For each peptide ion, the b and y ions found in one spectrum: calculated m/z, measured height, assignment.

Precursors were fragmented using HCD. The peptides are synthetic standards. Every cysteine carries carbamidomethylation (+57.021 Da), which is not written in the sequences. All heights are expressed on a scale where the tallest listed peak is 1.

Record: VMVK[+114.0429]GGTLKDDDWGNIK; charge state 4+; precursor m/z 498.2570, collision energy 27
147.1128: 0.220 = y1
231.1162: 0.460 = b2
260.1969: 0.100 = y2
286.6649: 0.060 = b4++
330.1846: 0.050 = b3
374.2398: 0.050 = y3
431.2613: 0.500 = y4
554.2812: 0.280 = y14+++
587.3040: 1.000 = y15+++
602.3038: 0.180 = y10++
617.3406: 0.440 = y5
629.3439: 0.060 = b5
630.9841: 0.360 = y16+++
652.8277: 0.080 = y11++
681.3384: 0.110 = y12++
687.3401: 0.160 = b12++
709.8492: 0.780 = y13++
732.3675: 0.060 = y6
787.4131: 0.050 = b7
830.9181: 0.250 = y14++
847.3945: 0.050 = y7
880.4523: 0.060 = y15++
962.4214: 0.220 = y8
1090.5164: 0.050 = y9

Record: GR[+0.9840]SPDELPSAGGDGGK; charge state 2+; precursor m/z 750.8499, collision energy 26
204.1343: 0.010 = y2
215.1139: 0.180 = b2
261.1557: 0.040 = y3
302.1459: 0.350 = b3
376.1827: 0.030 = y4
433.2041: 0.020 = y5
490.2256: 0.100 = y6
561.2627: 0.040 = y7
600.2806: 0.510 = y13++
643.2682: 0.020 = b6
643.7966: 0.460 = y14++
648.2947: 0.040 = y8
745.3475: 1.000 = y9
756.3522: 0.100 = b7
858.4316: 0.170 = y10
940.4371: 0.010 = b9
987.4742: 0.060 = y11
1011.4742: 0.020 = b10
1102.5011: 0.040 = y12
1199.5538: 0.480 = y13
1286.5859: 0.230 = y14

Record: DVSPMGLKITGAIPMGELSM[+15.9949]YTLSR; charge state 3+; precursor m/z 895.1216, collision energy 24
262.1510: 0.050 = y2
585.8130: 0.100 = b12++
642.3550: 0.050 = b13++
700.8311: 1.000 = y12++
757.3731: 0.050 = y13++
786.3815: 0.050 = y6
873.4135: 0.200 = y7
986.4976: 0.100 = y8
1170.6188: 0.150 = b12
1172.5616: 0.150 = y10
1283.7028: 0.350 = b13
1400.6549: 0.250 = y12

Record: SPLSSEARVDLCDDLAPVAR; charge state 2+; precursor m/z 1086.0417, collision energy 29
175.1190: 0.250 = y1
385.2082: 0.040 = b4
442.2773: 0.190 = y4
513.3143: 0.100 = y5
626.3984: 1.000 = y6
741.4254: 0.760 = y7
773.3461: 0.080 = b14++
785.9039: 0.330 = y14++
828.4210: 0.080 = b8
856.4523: 0.050 = y8
927.4894: 0.040 = b9
993.9993: 0.110 = y18++
1016.4830: 0.060 = y9
1042.5164: 0.580 = b10
1129.5670: 0.510 = y10
1244.5940: 0.050 = y11
1343.6624: 0.070 = y12
1430.6581: 0.490 = b13
1545.6849: 0.580 = b14
1729.8062: 0.170 = b16
1996.9645: 0.050 = b19

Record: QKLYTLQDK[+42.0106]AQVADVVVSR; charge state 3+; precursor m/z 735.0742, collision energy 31
175.1190: 0.060 = y1
262.1510: 0.090 = y2
361.2194: 0.090 = y3
370.2449: 0.070 = b3
460.2878: 0.180 = y4
533.3082: 0.050 = b4
559.3562: 0.340 = y5
580.8192: 0.020 = b9++
616.3377: 0.060 = b10++
634.3559: 0.020 = b5
674.3832: 0.370 = y6
680.3670: 0.020 = b11++
745.4203: 1.000 = y7
747.4399: 0.050 = b6
844.4887: 0.570 = y8
875.4985: 0.040 = b7
972.5472: 0.410 = y9
990.5255: 0.170 = b8
1043.5844: 0.270 = y10
1160.6310: 0.020 = b9
1213.6899: 0.070 = y11
1231.6681: 0.060 = b10
1328.7168: 0.060 = y12

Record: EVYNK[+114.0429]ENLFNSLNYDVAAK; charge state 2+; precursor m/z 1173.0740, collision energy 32
147.1128: 0.230 = y1
218.1499: 0.320 = y2
229.1183: 0.280 = b2
289.1870: 0.660 = y3
388.2554: 0.540 = y4
392.1816: 0.100 = b3
503.2824: 0.470 = y5
506.2245: 0.110 = b4
666.3457: 0.470 = y6
748.3624: 0.190 = b5
780.3887: 0.600 = y7
877.4050: 0.140 = b6
893.4727: 0.270 = y8
920.4654: 0.090 = y15++
980.5048: 0.550 = y9
991.4479: 0.080 = b7
1059.0186: 0.070 = y17++
1064.5027: 0.060 = b17++
1094.5476: 0.850 = y10
1104.5320: 0.140 = b8
1241.6161: 1.000 = y11
1251.6005: 0.160 = b9
1354.7002: 0.430 = y12
1452.6754: 0.070 = b11
1468.7430: 0.590 = y13
1597.7856: 0.440 = y14

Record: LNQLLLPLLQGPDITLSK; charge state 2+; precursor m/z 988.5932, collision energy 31
147.1128: 0.100 = y1
228.1343: 0.150 = b2
234.1448: 0.080 = y2
347.2289: 0.060 = y3
356.1928: 0.700 = b3
448.2766: 0.100 = y4
469.2769: 0.450 = b4
561.3607: 0.080 = y5
582.3610: 0.240 = b5
641.3743: 0.030 = y12++
695.4450: 0.080 = b6
697.9163: 0.020 = y13++
773.4404: 0.160 = y7
830.4618: 0.360 = y8
958.5204: 0.080 = y9
1071.6045: 0.140 = y10
1184.6885: 0.030 = y11
1281.7413: 1.000 = y12
1394.8253: 0.230 = y13
1507.9094: 0.090 = y14
1620.9935: 0.030 = y15

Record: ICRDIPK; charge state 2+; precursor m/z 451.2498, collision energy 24
147.1128: 0.070 = y1
244.1656: 0.750 = y2
273.1287: 0.020 = b4++
274.1220: 0.010 = b2
357.2496: 0.290 = y3
378.1971: 0.160 = b6++
394.7078: 0.050 = y6++
430.2231: 0.010 = b3
545.2501: 0.590 = b4
628.3777: 0.030 = y5
658.3341: 1.000 = b5
788.4083: 0.090 = y6

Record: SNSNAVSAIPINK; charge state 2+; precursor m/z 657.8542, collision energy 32
147.1128: 0.150 = y1
202.0822: 0.210 = b2
261.1557: 0.210 = y2
289.1143: 0.050 = b3
374.2398: 0.030 = y3
403.1572: 0.030 = b4
471.2926: 1.000 = y4
474.1943: 0.120 = b5
573.2627: 0.030 = b6
584.3766: 0.070 = y5
655.4138: 0.050 = y6
731.3318: 0.020 = b8
742.4457: 0.320 = y7
841.5142: 0.160 = y8
844.4159: 0.010 = b9
912.5513: 0.080 = y9
1026.5942: 0.030 = y10
1054.5527: 0.080 = b11
1113.6262: 0.030 = y11

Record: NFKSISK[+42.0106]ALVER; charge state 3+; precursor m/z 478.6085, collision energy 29
175.1190: 0.170 = y1
258.6606: 0.060 = y4++
262.1186: 0.050 = b2
294.1792: 0.040 = y5++
304.1616: 0.200 = y2
379.2320: 0.070 = y6++
390.2136: 0.010 = b3
403.2299: 0.650 = y3
422.7480: 0.020 = y7++
424.2372: 0.020 = b7++
477.2456: 0.050 = b4
516.3140: 0.770 = y4
586.8535: 0.220 = y10++
587.3511: 1.000 = y5
590.3297: 0.130 = b5
660.3877: 0.080 = y11++
677.3617: 0.110 = b6
757.4567: 0.100 = y6
844.4887: 0.090 = y7
847.4672: 0.050 = b7
918.5043: 0.090 = b8
957.5728: 0.020 = y8
1044.6047: 0.070 = y9